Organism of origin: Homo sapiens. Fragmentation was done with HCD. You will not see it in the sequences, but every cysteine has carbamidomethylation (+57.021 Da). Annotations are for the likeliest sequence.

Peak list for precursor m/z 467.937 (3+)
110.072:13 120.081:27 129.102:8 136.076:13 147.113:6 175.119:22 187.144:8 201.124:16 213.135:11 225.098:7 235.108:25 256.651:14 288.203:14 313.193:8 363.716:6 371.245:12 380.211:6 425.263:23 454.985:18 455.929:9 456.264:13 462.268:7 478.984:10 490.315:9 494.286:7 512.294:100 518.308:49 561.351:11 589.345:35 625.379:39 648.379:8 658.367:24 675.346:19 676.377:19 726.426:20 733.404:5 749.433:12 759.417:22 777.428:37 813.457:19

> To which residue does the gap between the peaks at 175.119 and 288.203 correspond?
The spacing comes out at 113.084. That corresponds to leucine or isoleucine (L/I), residue mass 113.084.

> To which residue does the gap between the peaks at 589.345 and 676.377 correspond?
Peak-to-peak difference 87.032; matches serine (S), residue mass 87.032.

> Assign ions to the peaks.
immonium H	110.072
immonium F	120.081
y1	175.119
int(LS)	201.124
y3++	213.135
int(SH)	225.098
y4++	256.651
y2	288.203
y5++	313.193
y6++	363.716
b7-H2O++	380.211
y3	425.263
a4	490.315
y4-H2O	494.286
y4	512.294
b4	518.308
a5	561.351
b5	589.345
y5	625.379
a6	648.379
b6-H2O	658.367
b6	676.377
y6	726.426
a7	749.433
b7-H2O	759.417
b7	777.428
y7	813.457

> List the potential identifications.
1) RLTFASTLSHLR (99%)

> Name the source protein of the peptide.
DNA-directed RNA polymerase II subunit RPB2 (POLR2B, P30876), residues 472 to 483.